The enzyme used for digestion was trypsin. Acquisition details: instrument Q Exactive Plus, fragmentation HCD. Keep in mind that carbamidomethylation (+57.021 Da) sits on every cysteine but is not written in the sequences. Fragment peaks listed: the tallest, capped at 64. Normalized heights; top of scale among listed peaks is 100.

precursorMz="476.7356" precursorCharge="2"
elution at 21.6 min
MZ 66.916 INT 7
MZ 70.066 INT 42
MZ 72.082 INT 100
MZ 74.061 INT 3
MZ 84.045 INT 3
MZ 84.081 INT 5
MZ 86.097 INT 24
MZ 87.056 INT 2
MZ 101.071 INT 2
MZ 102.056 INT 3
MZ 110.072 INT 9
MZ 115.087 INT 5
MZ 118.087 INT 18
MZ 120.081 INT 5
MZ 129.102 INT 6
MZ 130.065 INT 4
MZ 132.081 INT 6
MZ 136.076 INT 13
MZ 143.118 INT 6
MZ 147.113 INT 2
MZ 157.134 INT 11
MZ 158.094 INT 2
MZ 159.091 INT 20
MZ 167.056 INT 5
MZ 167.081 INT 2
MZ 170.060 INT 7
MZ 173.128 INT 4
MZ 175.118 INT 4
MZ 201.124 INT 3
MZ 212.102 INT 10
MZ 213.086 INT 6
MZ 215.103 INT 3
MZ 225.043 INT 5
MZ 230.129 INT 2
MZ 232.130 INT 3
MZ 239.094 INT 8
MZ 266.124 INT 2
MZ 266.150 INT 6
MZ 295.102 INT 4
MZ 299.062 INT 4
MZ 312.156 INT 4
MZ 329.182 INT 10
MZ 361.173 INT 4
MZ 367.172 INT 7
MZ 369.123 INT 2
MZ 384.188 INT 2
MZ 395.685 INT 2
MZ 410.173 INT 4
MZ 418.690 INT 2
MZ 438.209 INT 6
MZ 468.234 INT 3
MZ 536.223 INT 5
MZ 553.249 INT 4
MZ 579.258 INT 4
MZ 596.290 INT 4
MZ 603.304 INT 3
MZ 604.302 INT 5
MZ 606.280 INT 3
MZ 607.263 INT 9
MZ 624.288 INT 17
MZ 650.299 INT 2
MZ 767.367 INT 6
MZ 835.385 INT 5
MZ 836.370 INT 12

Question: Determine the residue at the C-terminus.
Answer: V, valine.

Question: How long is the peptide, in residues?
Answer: The peptide has 9 residues.

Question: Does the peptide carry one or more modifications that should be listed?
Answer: No modification to report.

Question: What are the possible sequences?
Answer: WATHGAPNV [95%]

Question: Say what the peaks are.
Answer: imm P at 70.066; imm V at 72.082; imm T at 74.061; imm N at 87.056; imm H at 110.072; y1 at 118.087; imm W at 159.091; internal-PN at 212.102; y2-NH3 at 215.103; a2 at 230.129; y2 at 232.130; internal-HGA at 266.124; y3-NH3 at 312.156; y3 at 329.182; b7^2 at 361.173; internal-ATHG at 367.172; b5 at 553.249; a6 at 596.290; b6-H2O at 606.280; b6 at 624.288; b8 at 835.385

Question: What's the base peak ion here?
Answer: m/z 72.082, ion imm V, the immonium ion of valine.

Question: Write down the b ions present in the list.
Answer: b5, b6, b7 and b8.

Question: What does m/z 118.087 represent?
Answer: The peak at m/z 118.087 is y1: the last residue (V), charge 1+.

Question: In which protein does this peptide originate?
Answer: Glutamine--fructose-6-phosphate aminotransferase [isomerizing] (glmS, Q9ABV2), residues 74 to 82.